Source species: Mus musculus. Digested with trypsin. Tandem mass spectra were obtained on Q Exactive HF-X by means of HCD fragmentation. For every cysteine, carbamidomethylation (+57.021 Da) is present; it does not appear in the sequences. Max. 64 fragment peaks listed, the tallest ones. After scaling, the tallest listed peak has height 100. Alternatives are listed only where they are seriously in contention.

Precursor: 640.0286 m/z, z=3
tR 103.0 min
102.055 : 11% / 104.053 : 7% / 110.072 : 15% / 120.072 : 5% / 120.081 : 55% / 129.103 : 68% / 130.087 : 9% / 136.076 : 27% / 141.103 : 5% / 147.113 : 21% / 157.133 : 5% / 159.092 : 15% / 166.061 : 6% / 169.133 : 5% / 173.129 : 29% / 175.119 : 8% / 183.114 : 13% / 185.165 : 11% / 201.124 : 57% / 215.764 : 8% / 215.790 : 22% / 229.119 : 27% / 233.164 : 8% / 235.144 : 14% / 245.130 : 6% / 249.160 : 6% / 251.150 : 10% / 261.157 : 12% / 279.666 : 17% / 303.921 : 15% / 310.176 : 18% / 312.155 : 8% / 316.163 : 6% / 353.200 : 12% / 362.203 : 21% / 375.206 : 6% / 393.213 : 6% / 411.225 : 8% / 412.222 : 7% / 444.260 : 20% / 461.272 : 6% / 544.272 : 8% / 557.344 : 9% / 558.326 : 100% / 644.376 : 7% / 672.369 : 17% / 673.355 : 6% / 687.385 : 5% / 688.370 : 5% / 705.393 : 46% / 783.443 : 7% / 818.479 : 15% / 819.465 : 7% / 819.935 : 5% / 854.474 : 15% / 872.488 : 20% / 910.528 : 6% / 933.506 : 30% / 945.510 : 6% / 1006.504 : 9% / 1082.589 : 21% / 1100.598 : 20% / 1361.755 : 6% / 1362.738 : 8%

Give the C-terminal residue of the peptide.
K, that is, lysine.

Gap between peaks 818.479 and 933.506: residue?
Gap of 115.027 observed, consistent with residue mass 115.027 for aspartate (D).

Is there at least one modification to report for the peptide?
Negative.

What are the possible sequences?
EVTVKPFAIDIFPVTNK
Confidence: very strong, 99%

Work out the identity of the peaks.
147.113  y1
261.157  y2
362.203  y3
461.272  y4
558.326  y5
279.666  y5²⁺
705.393  y6
353.200  y6²⁺
818.479  y7
933.506  y8
1361.755  y12
229.119  b2
872.488  b8
1100.598  b10
129.103  y1-H2O
130.087  y1-NH3
687.385  y6-H2O
688.370  y6-NH3
312.155  b3-H2O
411.225  b4-H2O
783.443  b7-H2O
854.474  b8-H2O
1082.589  b10-H2O
672.369  b12-NH3²⁺
102.055  a1
201.124  a2
245.130  internal PF
316.163  internal PFA
412.222  internal PVTN
444.260  internal KPFA
120.081  imm F

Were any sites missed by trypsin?
No site was missed.

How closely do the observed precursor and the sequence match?
Calculated m/z: 640.0277; error: +1.5 ppm.